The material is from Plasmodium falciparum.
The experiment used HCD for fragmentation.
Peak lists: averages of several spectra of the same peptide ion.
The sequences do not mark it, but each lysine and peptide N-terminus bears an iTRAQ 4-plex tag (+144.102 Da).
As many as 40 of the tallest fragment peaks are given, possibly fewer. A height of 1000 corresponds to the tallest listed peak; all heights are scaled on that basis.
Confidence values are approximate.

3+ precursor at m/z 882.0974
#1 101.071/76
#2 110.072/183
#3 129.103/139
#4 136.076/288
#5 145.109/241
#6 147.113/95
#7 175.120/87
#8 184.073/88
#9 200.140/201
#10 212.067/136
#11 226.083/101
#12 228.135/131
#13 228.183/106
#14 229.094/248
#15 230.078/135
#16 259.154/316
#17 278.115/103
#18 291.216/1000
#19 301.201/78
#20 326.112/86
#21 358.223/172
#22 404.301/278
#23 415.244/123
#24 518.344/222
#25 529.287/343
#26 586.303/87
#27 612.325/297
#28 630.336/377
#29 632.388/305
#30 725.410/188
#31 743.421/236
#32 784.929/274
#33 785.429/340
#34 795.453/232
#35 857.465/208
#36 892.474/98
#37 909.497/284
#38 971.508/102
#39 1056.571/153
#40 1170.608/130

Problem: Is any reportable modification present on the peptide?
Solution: Yes, the peptide is modified: oxidation on M10.

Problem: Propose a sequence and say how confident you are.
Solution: NVGNTINNNM[Oxidation]NQNFNYNNIK
Reliability: 0.99

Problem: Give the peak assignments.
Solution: 291.216 -> y1 | 630.336 -> b5 | 529.287 -> b4 | 259.154 -> b1 | 632.388 -> y4 | 612.325 -> b5-H2O | 136.076 -> imm Y | 909.497 -> y6 | 404.301 -> y2 | 229.094 -> internal NN | 145.109 -> tag ion | 743.421 -> b6 | 795.453 -> y5 | 518.344 -> y3 | 857.465 -> b7 | 200.140 -> internal IN-CO | 725.410 -> b6-H2O | 358.223 -> b2 | 1056.571 -> y7 | 228.135 -> internal IN | 1170.608 -> y8 | 415.244 -> b3 | 278.115 -> internal NY | 971.508 -> b8 | 892.474 -> y6-NH3 | 101.071 -> imm Q

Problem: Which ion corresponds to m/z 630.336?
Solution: The peak at m/z 630.336 comes from b5, that is, the first 5 residues (NVGNT), charge 1+.

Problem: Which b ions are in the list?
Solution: b1, b2, b3, b4, b5, b6, b7 and b8.

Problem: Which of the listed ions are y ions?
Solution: y1, y2, y3, y4, y5, y6, y7 and y8.